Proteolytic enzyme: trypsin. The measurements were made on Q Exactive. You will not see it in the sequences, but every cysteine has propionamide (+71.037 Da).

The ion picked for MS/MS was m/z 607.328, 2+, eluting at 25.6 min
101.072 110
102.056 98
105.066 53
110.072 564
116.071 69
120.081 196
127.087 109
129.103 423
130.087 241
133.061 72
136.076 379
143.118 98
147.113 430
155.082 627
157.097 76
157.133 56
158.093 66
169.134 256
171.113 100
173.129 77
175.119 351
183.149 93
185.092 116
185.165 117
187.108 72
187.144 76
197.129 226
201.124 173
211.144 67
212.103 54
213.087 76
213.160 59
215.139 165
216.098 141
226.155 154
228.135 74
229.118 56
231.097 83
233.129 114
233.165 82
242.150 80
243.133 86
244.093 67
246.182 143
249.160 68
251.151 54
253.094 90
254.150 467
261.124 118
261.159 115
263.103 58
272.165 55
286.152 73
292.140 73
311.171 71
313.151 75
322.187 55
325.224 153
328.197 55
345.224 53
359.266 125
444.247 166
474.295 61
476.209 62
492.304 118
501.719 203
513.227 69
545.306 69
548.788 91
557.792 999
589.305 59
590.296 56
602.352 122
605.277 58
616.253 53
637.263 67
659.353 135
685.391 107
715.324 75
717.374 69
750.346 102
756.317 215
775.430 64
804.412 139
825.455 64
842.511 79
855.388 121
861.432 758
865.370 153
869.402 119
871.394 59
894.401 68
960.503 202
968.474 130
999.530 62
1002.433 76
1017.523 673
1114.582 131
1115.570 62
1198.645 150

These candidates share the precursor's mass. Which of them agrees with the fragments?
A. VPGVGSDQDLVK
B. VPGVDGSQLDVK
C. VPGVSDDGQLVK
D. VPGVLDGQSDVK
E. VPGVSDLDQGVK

A, sequence VPGVGSDQDLVK. Ion types: b and y; matched: 16 for A, 12 for B, 12 for C, 10 for D and 10 for E.

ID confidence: 99%
Peak assignments: imm Q at 101.072 | y1-H2O at 129.103 | y1-NH3 at 130.087 | y1 at 147.113 | a2 at 169.134 | b2 at 197.129 | a3 at 226.155 | y2 at 246.182 | b3 at 254.150 | internal PGVG at 311.171 | y3 at 359.266 | y4 at 474.295 | y11-H2O^2 at 548.788 | y11^2 at 557.792 | y5 at 602.352 | y6 at 717.374 | y7 at 804.412 | b9 at 855.388 | y8 at 861.432 | y9 at 960.503 | b10 at 968.474 | y10 at 1017.523 | y11 at 1114.582